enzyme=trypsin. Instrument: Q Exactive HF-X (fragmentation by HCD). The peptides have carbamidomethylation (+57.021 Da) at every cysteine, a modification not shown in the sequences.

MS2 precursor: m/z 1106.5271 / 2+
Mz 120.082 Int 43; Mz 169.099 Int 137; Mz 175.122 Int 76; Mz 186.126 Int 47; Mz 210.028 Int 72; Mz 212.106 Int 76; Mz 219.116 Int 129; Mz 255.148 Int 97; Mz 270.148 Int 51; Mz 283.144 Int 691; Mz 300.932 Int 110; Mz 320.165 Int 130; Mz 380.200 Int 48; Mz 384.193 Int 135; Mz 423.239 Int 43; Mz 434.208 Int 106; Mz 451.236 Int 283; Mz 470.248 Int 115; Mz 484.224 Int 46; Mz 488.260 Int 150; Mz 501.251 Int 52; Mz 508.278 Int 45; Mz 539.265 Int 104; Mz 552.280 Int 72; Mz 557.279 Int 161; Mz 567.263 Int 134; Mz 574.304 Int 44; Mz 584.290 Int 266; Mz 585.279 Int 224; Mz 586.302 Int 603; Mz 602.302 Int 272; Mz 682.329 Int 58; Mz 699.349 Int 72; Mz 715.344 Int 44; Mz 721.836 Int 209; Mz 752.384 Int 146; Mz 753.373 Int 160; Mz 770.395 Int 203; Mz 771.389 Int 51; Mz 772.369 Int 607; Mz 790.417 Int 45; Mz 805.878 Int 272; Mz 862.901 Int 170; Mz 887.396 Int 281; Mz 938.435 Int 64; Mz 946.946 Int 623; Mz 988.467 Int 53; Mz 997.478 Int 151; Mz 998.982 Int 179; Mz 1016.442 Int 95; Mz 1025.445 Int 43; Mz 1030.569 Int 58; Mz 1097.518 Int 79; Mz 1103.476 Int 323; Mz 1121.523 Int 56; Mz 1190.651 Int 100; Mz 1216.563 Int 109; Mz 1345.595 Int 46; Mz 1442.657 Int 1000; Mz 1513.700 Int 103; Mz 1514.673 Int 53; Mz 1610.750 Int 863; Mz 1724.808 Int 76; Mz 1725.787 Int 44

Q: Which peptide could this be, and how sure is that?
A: FATPANPAPEISEN(+0.98)GEPGQER
Match probability: 99%
Not ruled out: none close

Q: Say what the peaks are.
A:
- 120.082: imm. F
- 169.099: internal-PA
- 175.122: y1
- 212.106: internal-NP
- 219.116: b2
- 270.148: internal-ATP
- 283.144: internal-PAN
- 320.165: b3
- 380.200: internal-PANP
- 384.193: internal-TPAN
- 451.236: internal-PANPA
- 470.248: b5-H2O
- 488.260: b5
- 574.304: a6
- 584.290: b6-H2O
- 585.279: b6-NH3
- 586.302: y5
- 602.302: b6
- 682.329: b7-NH3
- 699.349: b7
- 715.344: y6
- 721.836: y13²⁺
- 752.384: b8-H2O
- 753.373: b8-NH3
- 770.395: b8
- 772.369: y7
- 805.878: y15²⁺
- 862.901: y16²⁺
- 887.396: y8
- 938.435: y18-NH3²⁺
- 946.946: y18²⁺
- 988.467: y19-H2O²⁺
- 997.478: y19²⁺
- 1016.442: y9
- 1097.518: prec-H2O²⁺
- 1103.476: y10
- 1216.563: y11
- 1345.595: y12
- 1442.657: y13
- 1513.700: y14
- 1610.750: y15
- 1724.808: y16

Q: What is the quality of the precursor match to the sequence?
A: theoretical_mz=1106.5113; error=+14.3 ppm.